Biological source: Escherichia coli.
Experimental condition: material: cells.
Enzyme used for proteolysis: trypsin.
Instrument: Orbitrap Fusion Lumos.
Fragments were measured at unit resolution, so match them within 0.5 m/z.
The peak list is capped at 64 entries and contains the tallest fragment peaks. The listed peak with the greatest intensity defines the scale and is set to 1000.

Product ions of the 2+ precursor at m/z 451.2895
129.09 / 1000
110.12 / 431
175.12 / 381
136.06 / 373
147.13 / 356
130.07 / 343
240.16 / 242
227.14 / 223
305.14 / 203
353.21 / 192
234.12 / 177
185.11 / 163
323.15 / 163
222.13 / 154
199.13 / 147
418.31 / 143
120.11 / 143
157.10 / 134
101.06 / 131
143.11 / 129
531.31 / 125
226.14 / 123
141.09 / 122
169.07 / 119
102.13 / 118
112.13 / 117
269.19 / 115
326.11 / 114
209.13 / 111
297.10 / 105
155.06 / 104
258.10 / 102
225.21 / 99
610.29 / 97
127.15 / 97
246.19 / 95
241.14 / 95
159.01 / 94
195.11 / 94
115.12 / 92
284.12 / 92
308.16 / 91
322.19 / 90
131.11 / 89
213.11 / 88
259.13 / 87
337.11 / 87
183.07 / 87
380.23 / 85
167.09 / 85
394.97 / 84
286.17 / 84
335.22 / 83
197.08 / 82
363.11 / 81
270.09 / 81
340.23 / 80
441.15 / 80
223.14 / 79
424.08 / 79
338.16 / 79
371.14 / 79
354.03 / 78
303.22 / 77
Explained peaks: 147.13 = y1, 234.12 = y2, 305.14 = y3, 418.31 = y4, 531.31 = y5, 258.10 = b2, 371.14 = b3, 129.09 = y1-H2O, 240.16 = b2-H2O, 353.21 = b3-H2O
Best candidate: EKLIIASK 80% or KELIIASK 15%
The peaks leave doubt about the order of one residue pair.
Precursor neutral mass: 900.564 Da